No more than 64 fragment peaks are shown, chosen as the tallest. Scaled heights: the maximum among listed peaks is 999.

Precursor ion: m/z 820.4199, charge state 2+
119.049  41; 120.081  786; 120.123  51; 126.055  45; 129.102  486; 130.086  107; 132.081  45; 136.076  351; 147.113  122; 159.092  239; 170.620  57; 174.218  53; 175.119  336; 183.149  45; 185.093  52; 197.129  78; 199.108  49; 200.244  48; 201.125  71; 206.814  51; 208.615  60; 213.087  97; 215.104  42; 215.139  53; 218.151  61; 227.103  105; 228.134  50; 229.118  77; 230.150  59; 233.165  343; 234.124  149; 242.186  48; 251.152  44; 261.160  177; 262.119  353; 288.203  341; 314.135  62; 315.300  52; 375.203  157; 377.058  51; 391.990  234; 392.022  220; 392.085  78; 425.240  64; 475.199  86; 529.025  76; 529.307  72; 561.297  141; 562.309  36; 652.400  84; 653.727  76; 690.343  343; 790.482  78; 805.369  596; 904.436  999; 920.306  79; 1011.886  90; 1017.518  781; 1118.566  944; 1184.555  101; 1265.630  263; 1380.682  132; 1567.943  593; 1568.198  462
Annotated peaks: 120.081: F immonium, 175.119: y1+, 197.129: internal TL-H2O, 215.104: internal VD, 215.139: internal TL, 233.165: a2+, 234.124: internal FN-CO, 261.160: b2+, 262.119: internal FN, 288.203: y2+, 375.203: b3+, 561.297: y5+, 690.343: y6+, 805.369: y7+, 904.436: y8+, 1017.518: y9+, 1118.566: y10+, 1265.630: y11+
Likeliest peptide: LFNFTLVDESGEIR [confident, 99%]
Mods: none; Monoisotopic mass: 1638.8253 Da; Precursor error: -0.1 ppm; Explained intensity: 57%; Order taken from the database: L1-F2, S10-E12

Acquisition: The biological source of the sample is Schistosoma mansoni. The sample: material: esophageal fragment; time: adult, 45 days after mouse infection. Peptides were generated by digestion with trypsin.